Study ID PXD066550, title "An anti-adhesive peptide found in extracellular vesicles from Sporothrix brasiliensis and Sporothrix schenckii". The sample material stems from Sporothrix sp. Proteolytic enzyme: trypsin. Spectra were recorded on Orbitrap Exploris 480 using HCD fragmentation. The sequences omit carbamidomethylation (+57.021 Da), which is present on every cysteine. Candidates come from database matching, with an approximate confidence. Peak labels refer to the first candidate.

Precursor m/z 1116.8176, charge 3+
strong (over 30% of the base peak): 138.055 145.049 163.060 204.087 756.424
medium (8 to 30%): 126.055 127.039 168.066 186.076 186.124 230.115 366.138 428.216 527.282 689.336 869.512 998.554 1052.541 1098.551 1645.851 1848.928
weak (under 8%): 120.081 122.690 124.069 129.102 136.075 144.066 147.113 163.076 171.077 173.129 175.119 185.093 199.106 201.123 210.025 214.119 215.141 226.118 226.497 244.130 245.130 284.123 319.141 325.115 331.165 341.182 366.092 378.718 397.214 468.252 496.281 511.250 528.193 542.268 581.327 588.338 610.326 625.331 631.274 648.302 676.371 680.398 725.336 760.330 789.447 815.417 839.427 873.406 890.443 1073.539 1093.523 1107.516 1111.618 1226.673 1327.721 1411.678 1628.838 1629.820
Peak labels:
m/z 147.113: y1 +K
m/z 588.338: y5
m/z 756.424: y7 +PA
m/z 378.718: y7^2
m/z 869.512: y8 +L
m/z 998.554: y9 +E
m/z 1226.673: y11 +DI
m/z 1327.721: y12 +T
m/z 319.141: b3 +GNF
m/z 648.302: b6 +TDI
m/z 129.102: y1-18
m/z 631.274: b6-17
m/z 873.406: b8-17
m/z 138.055: HexNAc fragment
m/z 144.066: HexNAc fragment
m/z 168.066: HexNAc-2H2O
m/z 186.076: HexNAc-H2O
m/z 204.087: HexNAc
m/z 366.138: HexHexNAc
m/z 528.193: Hex2HexNAc
m/z 1645.851: Y0
m/z 1848.928: Y1
m/z 511.250: internal-PALND
m/z 610.326: internal-PALNDV
m/z 120.081: imm F
Proposed peptides:
1. GN(HexNAc2Hex8)FTDIELPALNDVK | 90%
Modifications: an N-glycan of composition HexNAc2Hex8 on N2
Precursor error: +4.1 ppm
From protein: Cell wall protein Ecm33 (ecm33, A0ABP0DTA9)
Measured neutral mass: 3347.431 Da